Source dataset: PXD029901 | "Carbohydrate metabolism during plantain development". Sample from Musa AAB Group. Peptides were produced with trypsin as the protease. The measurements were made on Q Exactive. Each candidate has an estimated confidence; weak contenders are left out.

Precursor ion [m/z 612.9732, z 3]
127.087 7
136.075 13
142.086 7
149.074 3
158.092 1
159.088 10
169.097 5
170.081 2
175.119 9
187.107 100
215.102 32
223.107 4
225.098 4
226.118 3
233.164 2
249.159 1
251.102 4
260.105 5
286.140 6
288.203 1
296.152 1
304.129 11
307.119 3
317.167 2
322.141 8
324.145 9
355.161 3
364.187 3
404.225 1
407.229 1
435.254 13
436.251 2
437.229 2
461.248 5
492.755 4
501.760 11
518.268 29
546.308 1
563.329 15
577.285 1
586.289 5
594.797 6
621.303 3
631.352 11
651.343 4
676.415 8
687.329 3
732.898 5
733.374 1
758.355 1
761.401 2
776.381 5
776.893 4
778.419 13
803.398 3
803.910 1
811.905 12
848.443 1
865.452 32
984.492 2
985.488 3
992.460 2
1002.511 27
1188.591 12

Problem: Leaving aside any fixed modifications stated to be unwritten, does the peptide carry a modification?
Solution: Negative.

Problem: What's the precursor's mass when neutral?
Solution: Subtract 1.00728 from the m/z and multiply the result by 3: 1835.898 Da.

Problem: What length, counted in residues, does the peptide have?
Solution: Length: 17 residues.

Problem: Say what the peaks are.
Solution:
m/z 175.119: y1 +R
m/z 404.225: y4 +SAA
m/z 461.248: y5 +G
m/z 518.268: y6 +G
m/z 631.352: y7 +L
m/z 778.419: y8 +F
m/z 865.452: y9 +S
m/z 1002.511: y10 +H
m/z 501.760: y10++
m/z 1188.591: y11 +W
m/z 594.797: y11++
m/z 651.343: y12++ +L
m/z 776.381: y14++ +SY
m/z 811.905: y15++ +A
m/z 215.102: b2 +DV
m/z 286.140: b3 +A
m/z 158.092: y1-NH3
m/z 761.401: y8-NH3
m/z 984.492: y10-H2O
m/z 985.488: y10-NH3
m/z 492.755: y10-H2O++
m/z 586.289: y11-NH3++
m/z 803.398: y15-NH3++
m/z 355.161: b4-H2O
m/z 187.107: a2
m/z 223.107: int(SY-CO)
m/z 225.098: int(HS)
m/z 251.102: int(SY)
m/z 296.152: int(WH-CO)
m/z 304.129: int(ASY-H2O)
m/z 322.141: int(ASY)
m/z 324.145: int(WH)
m/z 364.187: int(SYL)
m/z 437.229: int(LWH)
m/z 136.075: immonium Y

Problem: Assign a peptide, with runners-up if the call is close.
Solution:
1) DVASYLWHSFLGGSAAR (0.99)

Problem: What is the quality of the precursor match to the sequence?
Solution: The theoretical m/z is 612.9724, which gives an error of +1.2 ppm.

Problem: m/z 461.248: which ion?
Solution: The identity of the m/z 461.248 peak is y5: the last 5 residues (GSAAR), charge 1+.

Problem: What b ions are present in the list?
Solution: b2 and b3.